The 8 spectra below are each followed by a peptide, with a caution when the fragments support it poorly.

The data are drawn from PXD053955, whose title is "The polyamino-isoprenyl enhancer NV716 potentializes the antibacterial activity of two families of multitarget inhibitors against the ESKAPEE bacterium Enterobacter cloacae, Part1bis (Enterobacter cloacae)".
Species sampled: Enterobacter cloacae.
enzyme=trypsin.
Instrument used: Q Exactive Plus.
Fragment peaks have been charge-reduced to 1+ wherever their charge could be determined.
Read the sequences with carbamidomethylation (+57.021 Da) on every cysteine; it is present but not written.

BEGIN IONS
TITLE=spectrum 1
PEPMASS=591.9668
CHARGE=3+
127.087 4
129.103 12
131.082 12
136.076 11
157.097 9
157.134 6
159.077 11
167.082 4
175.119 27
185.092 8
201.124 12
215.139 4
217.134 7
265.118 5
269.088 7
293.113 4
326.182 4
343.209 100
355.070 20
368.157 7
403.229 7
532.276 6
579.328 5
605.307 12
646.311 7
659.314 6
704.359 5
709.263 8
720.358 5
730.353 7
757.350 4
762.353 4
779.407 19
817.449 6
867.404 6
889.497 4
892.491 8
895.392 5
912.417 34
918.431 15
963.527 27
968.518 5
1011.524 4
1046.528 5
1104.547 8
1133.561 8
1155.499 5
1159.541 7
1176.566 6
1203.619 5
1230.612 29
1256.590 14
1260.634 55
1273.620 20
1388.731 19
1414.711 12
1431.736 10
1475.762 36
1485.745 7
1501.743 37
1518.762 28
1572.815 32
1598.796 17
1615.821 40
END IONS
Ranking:
1. ASPSK[Carbamyl]GVIRDDFDPAR (moderate)
2. [Carbamyl]-ASPSKGVIRDDFDPAR (very weak)
Same sequence; the site is what is uncertain.
Precursor neutral mass: 1772.879 Da
Ion assignments (first sequence):
175.119	y1
343.209	y3
605.307	y5
1104.547	y9
1203.619	y10
1260.634	y11
1518.762	y13
1615.821	y14
159.077	b2
326.182	y3-NH3
1501.743	y13-NH3
1598.796	y14-NH3
131.082	a2
129.103	int(GV-CO)
157.097	int(GV)
167.082	int(SP-H2O)
185.092	int(SP)

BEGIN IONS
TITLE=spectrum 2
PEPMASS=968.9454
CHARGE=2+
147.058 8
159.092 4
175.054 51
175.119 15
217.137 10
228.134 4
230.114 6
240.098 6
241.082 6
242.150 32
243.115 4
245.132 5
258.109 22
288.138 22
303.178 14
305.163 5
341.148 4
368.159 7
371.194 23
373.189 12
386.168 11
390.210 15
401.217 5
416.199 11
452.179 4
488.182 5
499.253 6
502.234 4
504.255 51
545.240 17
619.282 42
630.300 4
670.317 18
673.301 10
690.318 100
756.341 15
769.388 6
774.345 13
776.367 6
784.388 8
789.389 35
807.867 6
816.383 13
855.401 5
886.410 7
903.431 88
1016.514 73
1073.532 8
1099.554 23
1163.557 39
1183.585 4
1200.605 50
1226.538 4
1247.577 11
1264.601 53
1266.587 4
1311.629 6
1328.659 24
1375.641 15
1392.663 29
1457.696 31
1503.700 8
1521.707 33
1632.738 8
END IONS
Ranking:
1. [Carbamyl]-MIQEQTM[Oxidation]LNVADNSGAR (strong)
Theoretical neutral mass: 1935.8779 Da | Precursor neutral mass: 1935.876 Da | Residues whose order the peaks leave open: G15-A16
Ion assignments:
175.119	y1
303.178	y3
390.210	y4
504.255	y5
619.282	y6
690.318	y7
789.389	y8
903.431	y9
1016.514	y10
1163.557	y11
1264.601	y12
1392.663	y13
1521.707	y14
175.054	b1
288.138	b2
416.199	b3
545.240	b4
673.301	b5
774.345	b6
1247.577	b10
373.189	y4-NH3
886.410	y9-NH3
1099.554	y11-CH4SO
1200.605	y12-CH4SO
1328.659	y13-CH4SO
1375.641	y13-NH3
1457.696	y14-CH4SO
1503.700	y14-H2O
1632.738	y15-NH3
816.383	y15-H2O++
756.341	b6-H2O
1183.585	b10-CH4SO
147.058	a1
228.134	int(LN)
230.114	int(QT)
240.098	int(QE-H2O)
242.150	int(IQ)
258.109	int(QE)
368.159	int(QEQ-H2O)
371.194	int(IQE)
386.168	int(QEQ)
499.253	int(IQEQ)

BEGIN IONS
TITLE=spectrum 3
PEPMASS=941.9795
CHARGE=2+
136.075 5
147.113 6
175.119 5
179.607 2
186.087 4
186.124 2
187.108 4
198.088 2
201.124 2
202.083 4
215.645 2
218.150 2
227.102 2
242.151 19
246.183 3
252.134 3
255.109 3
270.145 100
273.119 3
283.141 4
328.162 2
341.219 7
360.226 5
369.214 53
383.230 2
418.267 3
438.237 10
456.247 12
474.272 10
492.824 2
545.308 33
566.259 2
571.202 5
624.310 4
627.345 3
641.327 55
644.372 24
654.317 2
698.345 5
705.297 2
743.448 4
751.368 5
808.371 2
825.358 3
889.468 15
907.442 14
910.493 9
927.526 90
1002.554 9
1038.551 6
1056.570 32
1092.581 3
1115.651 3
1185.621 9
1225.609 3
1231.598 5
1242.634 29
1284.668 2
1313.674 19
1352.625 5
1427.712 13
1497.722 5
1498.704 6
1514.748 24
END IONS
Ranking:
1. [Formyl]-QIVSNAGEEPSVVANNVK (strong)
Theoretical neutral mass: 1881.9432 Da | Precursor neutral mass: 1881.944 Da | Residues whose order the peaks leave open: Q1-I2, P10-S11
Ion assignments:
147.113	y1
246.183	y2
360.226	y3
474.272	y4
545.308	y5
644.372	y6
743.448	y7
927.526	y9
1056.570	y10
1185.621	y11
1242.634	y12
1313.674	y13
1427.712	y14
1514.748	y15
270.145	b2
369.214	b3
456.247	b4
641.327	b6
698.345	b7
627.345	y6-NH3
910.493	y9-NH3
1038.551	y10-H2O
1225.609	y12-NH3
1497.722	y15-NH3
252.134	b2-H2O
438.237	b4-H2O
242.151	a2
341.219	a3
186.087	int(NA)
187.108	int(VS)
202.083	int(SN)
227.102	int(EP)
255.109	int(SNA-H2O)
273.119	int(SNA)
328.162	int(NNV)
383.230	int(PSVV)
1498.704	y15-NH3 isotope

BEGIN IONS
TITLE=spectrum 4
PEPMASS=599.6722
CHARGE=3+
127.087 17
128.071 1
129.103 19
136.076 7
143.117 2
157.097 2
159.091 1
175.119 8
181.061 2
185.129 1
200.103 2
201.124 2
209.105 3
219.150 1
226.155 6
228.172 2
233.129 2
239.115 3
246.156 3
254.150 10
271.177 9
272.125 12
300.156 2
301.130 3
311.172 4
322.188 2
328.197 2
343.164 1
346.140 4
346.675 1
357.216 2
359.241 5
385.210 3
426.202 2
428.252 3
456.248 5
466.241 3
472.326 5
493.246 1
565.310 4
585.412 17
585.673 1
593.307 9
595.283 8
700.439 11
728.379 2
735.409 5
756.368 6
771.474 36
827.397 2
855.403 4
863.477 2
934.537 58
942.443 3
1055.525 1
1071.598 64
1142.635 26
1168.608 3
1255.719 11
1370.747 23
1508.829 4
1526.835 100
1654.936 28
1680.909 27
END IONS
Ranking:
1. VK[Carbamyl]GVDLAHYADLLIAR (strong)
Theoretical neutral mass: 1795.9945 Da | Precursor neutral mass: 1795.995 Da | Residues whose order the peaks leave open: V1-K2
Ion assignments:
175.119	y1
246.156	y2
359.241	y3
472.326	y4
585.412	y5
700.439	y6
771.474	y7
934.537	y8
1071.598	y9
1142.635	y10
1255.719	y11
1370.747	y12
735.409	y13++
1526.835	y14
271.177	b2
328.197	b3
863.477	b8
1508.829	y14-H2O
1680.909	y15-NH3
254.150	b2-NH3
127.087	b2-H2O++
311.172	b3-NH3
129.103	int(GV-CO)
157.097	int(GV)
185.129	int(LA)
209.105	int(AH)
272.125	int(GVD)
300.156	int(DLA)
301.130	int(HY)
322.188	int(LAH)
385.210	int(GVDL)
136.076	Imm-Y

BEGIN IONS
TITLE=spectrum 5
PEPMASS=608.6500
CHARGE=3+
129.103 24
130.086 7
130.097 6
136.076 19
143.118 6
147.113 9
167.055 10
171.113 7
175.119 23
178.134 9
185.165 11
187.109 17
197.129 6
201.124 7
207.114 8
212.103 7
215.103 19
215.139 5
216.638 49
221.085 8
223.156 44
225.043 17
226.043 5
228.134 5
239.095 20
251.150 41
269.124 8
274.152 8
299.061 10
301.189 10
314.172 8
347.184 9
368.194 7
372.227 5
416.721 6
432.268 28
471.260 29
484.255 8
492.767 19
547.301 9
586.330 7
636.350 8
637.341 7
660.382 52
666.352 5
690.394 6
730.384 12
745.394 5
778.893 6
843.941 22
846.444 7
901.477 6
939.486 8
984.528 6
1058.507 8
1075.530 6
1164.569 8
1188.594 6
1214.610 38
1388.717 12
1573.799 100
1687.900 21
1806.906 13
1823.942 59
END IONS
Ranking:
1. HLNATVINEGDIN[Deamidated]TRR (very strong)
Theoretical neutral mass: 1822.9286 Da | Precursor neutral mass: 1822.928 Da | Residues whose order the peaks leave open: T5-V6, N8-E9, G10-D11, T14-R15
Ion assignments:
175.119	y1
432.268	y3
216.638	y3++
547.301	y4
274.152	y4++
660.382	y5
416.721	y7++
1075.530	y9
1188.594	y10
1388.717	y12
730.384	y13++
1573.799	y14
843.941	y15++
251.150	b2
636.350	b6
1164.569	b11
1058.507	y9-NH3
778.893	y14-NH3++
347.184	b3-H2O
846.444	b8-NH3
223.156	a2
1823.942	precursor
201.124	int(TV)
228.134	int(LN)

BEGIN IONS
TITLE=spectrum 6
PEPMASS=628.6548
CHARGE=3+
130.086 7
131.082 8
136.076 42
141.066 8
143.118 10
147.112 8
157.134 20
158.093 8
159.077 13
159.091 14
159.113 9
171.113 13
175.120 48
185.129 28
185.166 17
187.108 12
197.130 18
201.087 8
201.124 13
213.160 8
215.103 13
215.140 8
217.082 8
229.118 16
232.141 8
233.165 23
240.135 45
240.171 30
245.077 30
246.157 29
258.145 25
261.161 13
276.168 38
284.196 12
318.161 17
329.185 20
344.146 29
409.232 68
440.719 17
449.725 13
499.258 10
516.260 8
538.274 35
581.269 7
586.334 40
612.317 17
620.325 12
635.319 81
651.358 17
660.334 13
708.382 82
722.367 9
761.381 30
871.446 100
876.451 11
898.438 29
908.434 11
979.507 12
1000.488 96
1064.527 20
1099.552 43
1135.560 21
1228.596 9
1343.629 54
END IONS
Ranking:
1. DSGIAHPVMVGAIPFDTR at M+1 (very strong)
Theoretical neutral mass: 1881.9407 Da | Precursor neutral mass: 1882.943 Da (M+1 peak) | Residues whose order the peaks leave open: D1-H6, P7-M9, P14-D16
Ion assignments:
175.120	y1
276.168	y2
635.319	y5
318.161	y5++
876.451	y8
581.269	b6
908.434	b9
1064.527	b11
1135.560	b12
158.093	y1-NH3
240.135	int(SGI-H2O)
258.145	int(SGI)
329.185	int(SGIA)

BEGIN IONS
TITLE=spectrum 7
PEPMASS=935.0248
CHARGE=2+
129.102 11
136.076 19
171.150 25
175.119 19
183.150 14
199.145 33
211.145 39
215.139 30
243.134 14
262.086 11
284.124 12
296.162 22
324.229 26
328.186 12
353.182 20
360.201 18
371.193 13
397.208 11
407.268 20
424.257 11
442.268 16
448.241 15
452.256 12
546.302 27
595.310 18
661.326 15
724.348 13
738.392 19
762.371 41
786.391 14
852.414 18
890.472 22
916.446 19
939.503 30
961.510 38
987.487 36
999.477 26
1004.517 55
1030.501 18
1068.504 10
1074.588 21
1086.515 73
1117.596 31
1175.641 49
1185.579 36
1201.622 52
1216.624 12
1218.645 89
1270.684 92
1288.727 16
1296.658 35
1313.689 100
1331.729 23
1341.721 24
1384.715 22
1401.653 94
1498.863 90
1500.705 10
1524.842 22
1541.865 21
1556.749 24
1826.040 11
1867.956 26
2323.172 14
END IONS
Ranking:
1. VVEPLITLAK[Carbamyl]TDSVANR (moderate)
Precursor neutral mass: 1868.035 Da
Ion assignments:
175.119	y1
360.201	y3
546.302	y5
661.326	y6
762.371	y7
1004.517	y9
1117.596	y10
1218.645	y11
1331.729	y12
1541.865	y14
199.145	b2
328.186	b3
916.446	y8-NH3
987.487	y9-NH3
1201.622	y11-NH3
1524.842	y14-NH3
171.150	a2
324.229	int(PLI)

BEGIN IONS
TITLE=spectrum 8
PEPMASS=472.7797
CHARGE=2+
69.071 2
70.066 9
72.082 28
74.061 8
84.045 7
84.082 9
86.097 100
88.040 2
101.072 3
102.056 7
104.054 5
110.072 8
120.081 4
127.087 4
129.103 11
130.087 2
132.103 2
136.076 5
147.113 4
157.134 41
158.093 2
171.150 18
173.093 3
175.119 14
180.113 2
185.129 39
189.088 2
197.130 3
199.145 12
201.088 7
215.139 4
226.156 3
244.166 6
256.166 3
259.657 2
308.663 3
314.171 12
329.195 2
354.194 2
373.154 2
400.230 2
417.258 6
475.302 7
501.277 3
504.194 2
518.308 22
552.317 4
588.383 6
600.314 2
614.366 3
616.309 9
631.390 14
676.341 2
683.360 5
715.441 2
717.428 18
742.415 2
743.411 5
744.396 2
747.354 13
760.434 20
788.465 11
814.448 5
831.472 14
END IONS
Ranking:
1. IAELTAK[Carbamyl]R (strong)
Theoretical neutral mass: 943.5451 Da | Precursor neutral mass: 943.545 Da | Residues whose order the peaks leave open: A6-K7
Ion assignments:
175.119	y1
417.258	y3
518.308	y4
259.657	y4++
631.390	y5
760.434	y6
831.472	y7
185.129	b2
314.171	b3
158.093	y1-NH3
329.195	y2-NH3
400.230	y3-NH3
501.277	y4-NH3
614.366	y5-NH3
743.411	y6-NH3
814.448	y7-NH3
157.134	a2
173.093	int(TA)
197.130	int(LT-H2O)
201.088	int(AE)
215.139	int(LT)
74.061	Imm-T
84.045	Imm-E-H2O
86.097	Imm-L/I
102.056	Imm-E